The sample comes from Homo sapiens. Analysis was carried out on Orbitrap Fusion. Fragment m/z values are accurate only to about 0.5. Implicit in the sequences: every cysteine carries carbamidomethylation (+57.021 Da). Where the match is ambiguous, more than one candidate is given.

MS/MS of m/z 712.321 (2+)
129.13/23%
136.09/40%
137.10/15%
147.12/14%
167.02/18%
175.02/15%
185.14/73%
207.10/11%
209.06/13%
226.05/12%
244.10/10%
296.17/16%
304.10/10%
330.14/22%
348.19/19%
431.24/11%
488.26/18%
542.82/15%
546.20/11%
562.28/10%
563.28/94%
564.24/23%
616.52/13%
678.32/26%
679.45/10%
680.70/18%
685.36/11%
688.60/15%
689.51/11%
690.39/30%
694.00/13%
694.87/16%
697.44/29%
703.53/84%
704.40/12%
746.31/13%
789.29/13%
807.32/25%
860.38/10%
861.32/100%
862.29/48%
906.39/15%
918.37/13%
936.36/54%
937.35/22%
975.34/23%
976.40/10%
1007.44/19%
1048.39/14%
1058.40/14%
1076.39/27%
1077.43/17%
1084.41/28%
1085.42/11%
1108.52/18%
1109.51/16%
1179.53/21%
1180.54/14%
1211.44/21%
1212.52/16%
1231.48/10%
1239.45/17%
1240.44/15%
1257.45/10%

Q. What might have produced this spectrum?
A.
#1 SSFR(+10.01)EEDNTYR(+10.01) (0.99)

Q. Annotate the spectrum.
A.
185.14  y1+
348.19  y2+
563.28  y4+
678.32  y5+
807.32  y6+
936.36  y7+
175.02  b2+
488.26  b4+
746.31  b6+
861.32  b7+
975.34  b8+
1076.39  b9+
1239.45  b10+
167.02  y1-H2O+
330.14  y2-H2O+
546.20  y4-NH3+
789.29  y6-H2O+
918.37  y7-H2O+
304.10  b3-H2O+
1058.40  b9-H2O+
147.12  a2+
1048.39  a9+
431.24  y3-H2O+ or b7++
703.53  precursor-H2O++
136.09  immonium Y
564.24  y4+ M+1
679.45  y5+ M+1
862.29  b7+ M+1
937.35  y7+ M+1
976.40  b8+ M+1
1077.43  b9+ M+1
1240.44  b10+ M+1